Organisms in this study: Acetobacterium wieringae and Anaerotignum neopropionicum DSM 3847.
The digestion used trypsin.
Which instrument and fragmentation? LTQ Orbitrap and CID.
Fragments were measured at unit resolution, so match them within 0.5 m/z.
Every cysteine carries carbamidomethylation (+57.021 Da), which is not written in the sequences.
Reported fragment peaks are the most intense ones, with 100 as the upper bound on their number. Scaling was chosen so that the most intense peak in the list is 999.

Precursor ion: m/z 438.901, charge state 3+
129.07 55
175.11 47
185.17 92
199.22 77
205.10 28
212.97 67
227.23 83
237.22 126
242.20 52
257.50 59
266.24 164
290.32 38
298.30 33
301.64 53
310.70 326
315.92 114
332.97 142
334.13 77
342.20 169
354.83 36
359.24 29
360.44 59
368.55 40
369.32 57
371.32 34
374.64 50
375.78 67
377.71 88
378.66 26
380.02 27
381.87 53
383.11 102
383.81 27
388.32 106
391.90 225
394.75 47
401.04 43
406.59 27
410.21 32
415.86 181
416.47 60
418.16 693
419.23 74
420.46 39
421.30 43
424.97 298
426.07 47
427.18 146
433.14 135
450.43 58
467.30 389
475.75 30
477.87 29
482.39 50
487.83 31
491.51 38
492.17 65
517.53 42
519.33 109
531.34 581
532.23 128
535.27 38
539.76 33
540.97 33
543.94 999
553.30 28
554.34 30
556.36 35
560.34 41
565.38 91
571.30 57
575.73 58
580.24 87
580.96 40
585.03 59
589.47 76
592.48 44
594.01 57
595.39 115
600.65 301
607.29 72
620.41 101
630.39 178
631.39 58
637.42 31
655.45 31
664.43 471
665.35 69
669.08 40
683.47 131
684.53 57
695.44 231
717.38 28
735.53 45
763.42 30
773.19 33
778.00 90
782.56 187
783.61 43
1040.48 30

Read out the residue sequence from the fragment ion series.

Taking the precursor at m/z 438.901 with its charge of 3+, we get a neutral mass of 1313.681 Da.

y ions in order from the C-terminus, measured from water plus a proton (19.018):
y? 388.32: +369.30 = an unresolved gap
y? 519.33: +131.01 = M
y? 620.41: +101.08 = T
y? 735.53: +115.12 = D
From the last y ion to the intact peptide (MH+): 579.16 = an unresolved gap

b series, N-terminal residue first, counted from a proton (1.007):
b2 237.22: +236.21 = a gap that fits H + V (order open)
b4 467.30: +230.08 = a gap that fits D + D, or E + T, or M + V (order open)
b5 580.24: +112.94 = L/I
b6 695.44: +115.20 = D
b? 1040.48: +345.04 = an unresolved gap
Whole peptide (MH+, less water) minus the last b ion: 256.20 = a gap consistent with K/Q + K/Q

The complement of y 388.32 lies 113.10 from b 1040.48: L/I

Result: [236.21][230.08]LDTML[256.20], incomplete where a mass is shown. Leu and Ile weigh the same, so both are written L.

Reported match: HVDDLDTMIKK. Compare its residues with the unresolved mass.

236.21 Da is HV, whose residues add up to 236.127.
230.08 Da is DD, whose residues add up to 230.054.
256.20 Da is KK, whose residues add up to 256.190.
Total: 1313.665 Da calculated, 1313.681 Da from the precursor.

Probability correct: 0.90
Identified fragments: [(388.32, "y3"), (519.33, "y4"), (620.41, "y5"), (310.70, "y5++"), (735.53, "y6"), (424.97, "y7++"), (237.22, "b2"), (467.30, "b4"), (580.24, "b5"), (695.44, "b6"), (1040.48, "b9"), (415.86, "y7-H2O++"), (433.14, "prec-H2O+++")]